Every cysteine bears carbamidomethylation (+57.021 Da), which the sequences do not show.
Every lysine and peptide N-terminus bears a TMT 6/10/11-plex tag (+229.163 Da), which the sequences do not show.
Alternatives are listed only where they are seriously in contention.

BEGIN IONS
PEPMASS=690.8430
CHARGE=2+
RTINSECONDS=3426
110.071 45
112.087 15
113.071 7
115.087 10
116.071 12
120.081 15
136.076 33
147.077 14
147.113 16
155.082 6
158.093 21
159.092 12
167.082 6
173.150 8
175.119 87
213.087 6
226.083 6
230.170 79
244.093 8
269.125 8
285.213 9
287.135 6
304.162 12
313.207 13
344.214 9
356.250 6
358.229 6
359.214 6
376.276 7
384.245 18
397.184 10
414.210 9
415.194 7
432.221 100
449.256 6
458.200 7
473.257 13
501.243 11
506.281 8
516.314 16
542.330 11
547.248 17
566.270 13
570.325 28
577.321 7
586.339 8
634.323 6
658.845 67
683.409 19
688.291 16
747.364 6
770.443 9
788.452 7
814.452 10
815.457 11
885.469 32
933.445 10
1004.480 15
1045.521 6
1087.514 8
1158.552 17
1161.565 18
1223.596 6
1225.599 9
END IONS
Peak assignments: 175.119: y1 +R; 304.162: y2 +E; 432.221: y3 +Q; 547.248: y4 +D; 747.364: y6 +LS; 933.445: y7 +W; 1004.480: y8 +A; 634.323: b3 +M(+15.99)AW; 158.093: y1-NH3; 287.135: y2-NH3; 414.210: y3-H2O; 415.194: y3-NH3; 384.245: b2-CH4SO; 570.325: b3-CH4SO; 683.409: b4-CH4SO; 770.443: b5-CH4SO; 885.469: b6-CH4SO; 658.845: p-CH4SO^2+; 112.087: immonium R-NH3; 159.092: immonium W; 230.170: whole tag
Best match: M(+15.99)AWLSDQER (very high, 99%)
Formula: C56[13C]4H94N15[15N]O19S | Monoisotopic mass: 1379.6706 Da | Mass error: +0.6 ppm | Share of listed intensity explained: 55% | Cleavages seen: 7 of 8 | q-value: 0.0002 | Observed mass: 1379.671 Da

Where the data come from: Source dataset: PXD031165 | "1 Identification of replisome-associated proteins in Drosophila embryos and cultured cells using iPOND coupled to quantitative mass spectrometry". Sample origin: Drosophila melanogaster. Conditions of this sample: extract: iPOND streptavidin pull-down of EdU-labelled nascent chromatin; multiplexed conditions: EdU pulse and thymidine chase replicates. Proteolysis was carried out with trypsin. Fragmentation by HCD.